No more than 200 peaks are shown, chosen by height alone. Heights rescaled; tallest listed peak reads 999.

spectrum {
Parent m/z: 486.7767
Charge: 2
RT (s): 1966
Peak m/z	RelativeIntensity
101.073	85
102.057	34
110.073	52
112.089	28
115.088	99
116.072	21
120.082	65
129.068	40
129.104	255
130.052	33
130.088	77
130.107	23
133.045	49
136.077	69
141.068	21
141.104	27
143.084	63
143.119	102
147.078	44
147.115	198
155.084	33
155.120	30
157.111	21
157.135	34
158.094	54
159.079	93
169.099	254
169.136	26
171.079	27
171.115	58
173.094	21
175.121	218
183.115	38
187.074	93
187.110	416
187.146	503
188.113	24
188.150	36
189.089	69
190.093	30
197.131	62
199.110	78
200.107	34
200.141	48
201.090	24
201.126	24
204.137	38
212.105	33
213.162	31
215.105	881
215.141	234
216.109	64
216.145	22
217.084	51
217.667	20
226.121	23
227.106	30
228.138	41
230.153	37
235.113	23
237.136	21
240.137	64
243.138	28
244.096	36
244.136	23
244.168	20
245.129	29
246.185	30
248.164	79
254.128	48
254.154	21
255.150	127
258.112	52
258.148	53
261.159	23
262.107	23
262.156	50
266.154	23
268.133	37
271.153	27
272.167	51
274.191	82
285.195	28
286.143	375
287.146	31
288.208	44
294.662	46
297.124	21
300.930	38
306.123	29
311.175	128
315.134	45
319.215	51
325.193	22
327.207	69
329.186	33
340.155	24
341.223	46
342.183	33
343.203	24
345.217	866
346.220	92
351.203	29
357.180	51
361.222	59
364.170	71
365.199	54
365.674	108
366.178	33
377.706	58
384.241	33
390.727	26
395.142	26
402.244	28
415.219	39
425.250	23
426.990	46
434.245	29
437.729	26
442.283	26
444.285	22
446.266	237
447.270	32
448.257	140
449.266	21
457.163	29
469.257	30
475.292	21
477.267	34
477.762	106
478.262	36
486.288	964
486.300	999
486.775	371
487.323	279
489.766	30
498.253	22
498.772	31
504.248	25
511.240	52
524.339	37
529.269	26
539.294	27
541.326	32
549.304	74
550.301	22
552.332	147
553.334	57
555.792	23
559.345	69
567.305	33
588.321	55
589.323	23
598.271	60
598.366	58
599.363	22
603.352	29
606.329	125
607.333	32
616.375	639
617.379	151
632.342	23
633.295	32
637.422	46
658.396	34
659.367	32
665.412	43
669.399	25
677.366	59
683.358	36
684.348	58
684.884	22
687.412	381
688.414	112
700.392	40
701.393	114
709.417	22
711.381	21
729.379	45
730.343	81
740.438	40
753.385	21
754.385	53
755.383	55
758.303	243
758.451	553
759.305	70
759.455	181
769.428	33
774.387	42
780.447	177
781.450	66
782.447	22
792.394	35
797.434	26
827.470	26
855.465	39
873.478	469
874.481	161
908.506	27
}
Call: VDAAGLTPTK (prob. 99%)
Mods: none; Formula: C42H73N11O15; Calculated mass: 971.5288 Da; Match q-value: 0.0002; Order not fixed by the main ion series: G5-L6
Peak labels: 215.11 is b2 | 345.22 is y3 | 616.38 is y6 | 758.45 is y8 | 187.15 is int. LT-CO | 873.48 is y9 | 187.11 is a2 | 687.41 is y7 | 286.14 is b3 | 486.78 is p 2+ | 129.10 is y1-H2O | 446.27 is y4 | 215.14 is int. LT | 147.12 is y1 | 759.46 is y8 iso1 | 874.48 is y9 iso1 | 617.38 is y6 iso1 | 688.41 is y7 iso1 | 143.12 is int. GL-CO | 115.09 is int. AA-CO | 159.08 is int. DA-CO | 187.07 is int. DA | 346.22 is y3 iso1 | 101.07 is int. AG-CO | 248.16 is y2 | 199.11 is int. TP | 130.09 is y1-NH3 | 327.21 is y3-H2O | 216.11 is b2 iso1 | 143.08 is int. AA | 197.13 is int. LT-H2O | 171.12 is int. GL | 598.37 is y6-H2O | 258.15 is a3 | 258.11 is int. DAA | 357.18 is b4 | 315.13 is int. DAAG | 129.07 is int. AG | 740.44 is y8-H2O | 855.47 is y9-H2O | 230.15 is y2-H2O | 268.13 is b3-H2O | 188.15 is int. LT-CO iso1 | 200.11 is int. AAG | 329.19 is a4 | 447.27 is y4 iso1 | 287.15 is b3 iso1 | 669.40 is y7-H2O | 343.20 is int. AGLT | 188.11 is a2 iso1 | 130.11 is y1-H2O iso1 | 216.15 is int. LT iso1

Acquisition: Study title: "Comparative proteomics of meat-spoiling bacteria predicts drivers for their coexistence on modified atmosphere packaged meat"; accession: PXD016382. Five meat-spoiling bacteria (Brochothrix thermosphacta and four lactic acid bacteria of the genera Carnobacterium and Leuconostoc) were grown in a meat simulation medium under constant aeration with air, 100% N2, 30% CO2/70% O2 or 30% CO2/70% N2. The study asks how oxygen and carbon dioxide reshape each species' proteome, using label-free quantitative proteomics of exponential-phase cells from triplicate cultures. Protein digestion was performed with trypsin. The instrument in this experiment was Q Exactive HF-X; ions were fragmented by HCD.